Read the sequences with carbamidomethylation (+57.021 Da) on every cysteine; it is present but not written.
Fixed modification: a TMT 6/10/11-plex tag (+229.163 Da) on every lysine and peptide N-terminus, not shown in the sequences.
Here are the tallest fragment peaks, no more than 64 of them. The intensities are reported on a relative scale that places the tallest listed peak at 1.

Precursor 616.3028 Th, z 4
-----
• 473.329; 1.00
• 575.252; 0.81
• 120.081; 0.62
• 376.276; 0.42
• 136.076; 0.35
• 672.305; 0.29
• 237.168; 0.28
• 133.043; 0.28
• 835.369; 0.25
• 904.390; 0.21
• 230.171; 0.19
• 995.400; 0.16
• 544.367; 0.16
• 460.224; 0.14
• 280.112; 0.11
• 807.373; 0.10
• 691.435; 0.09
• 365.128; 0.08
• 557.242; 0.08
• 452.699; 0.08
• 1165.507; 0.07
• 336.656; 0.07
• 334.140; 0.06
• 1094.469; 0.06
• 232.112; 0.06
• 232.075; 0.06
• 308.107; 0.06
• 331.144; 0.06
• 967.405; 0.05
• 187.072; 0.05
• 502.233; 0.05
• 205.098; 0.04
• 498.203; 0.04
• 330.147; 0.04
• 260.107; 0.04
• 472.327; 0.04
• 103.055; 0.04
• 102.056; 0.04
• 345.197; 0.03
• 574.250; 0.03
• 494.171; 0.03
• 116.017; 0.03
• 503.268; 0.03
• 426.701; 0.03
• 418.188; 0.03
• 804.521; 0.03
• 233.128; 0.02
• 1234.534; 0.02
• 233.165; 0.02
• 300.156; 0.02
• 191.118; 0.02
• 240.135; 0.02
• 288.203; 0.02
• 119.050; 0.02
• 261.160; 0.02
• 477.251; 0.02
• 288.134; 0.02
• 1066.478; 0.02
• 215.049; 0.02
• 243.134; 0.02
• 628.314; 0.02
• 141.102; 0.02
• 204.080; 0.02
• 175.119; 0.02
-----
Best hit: DDDPYCVACFGELFAPK - 99%
Modifications: only the fixed ones | Monoisotopic mass: 2461.1700 Da | Source protein: Four and a half LIM domains protein 3 (Fhl3, Q9R059) | Location: 204-220 | Taxon: Mus musculus
Marked peaks: 376.276 (y1); 473.329 (y2); 237.168 (y2 2+); 544.367 (y3); 691.435 (y4); 804.521 (y5); 345.197 (b1); 460.224 (b2); 575.252 (b3); 672.305 (b4); 835.369 (b5); 995.400 (b6); 1094.469 (b7); 1165.507 (b8); 557.242 (b3-H2O); 807.373 (a5); 967.405 (a6); 1066.478 (a7); 187.072 (int(GE)); 204.080 (int(AC-CO)); 205.098 (int(FG)); 232.075 (int(AC)); 232.112 (int(CV-CO)); 233.165 (int(LF-CO)); 243.134 (int(EL)); 260.107 (int(CV)); 261.160 (int(LF)); 280.112 (int(CF-CO)); 300.156 (int(GEL)); 308.107 (int(CF)); 331.144 (int(CVA)); 334.140 (int(FGE)); 365.128 (int(CFG)); 494.171 (int(CFGE)); 102.056 (Imm-E); 120.081 (Imm-F); 133.043 (Imm-C(cam)); 136.076 (Imm-Y); 230.171 (tag ion)

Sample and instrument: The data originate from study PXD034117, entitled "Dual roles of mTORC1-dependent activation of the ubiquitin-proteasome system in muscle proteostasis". Organism: Mus musculus. Sample conditions: material: skeletal muscle. Proteins were subjected to digestion with trypsin. Acquired on Q Exactive HF.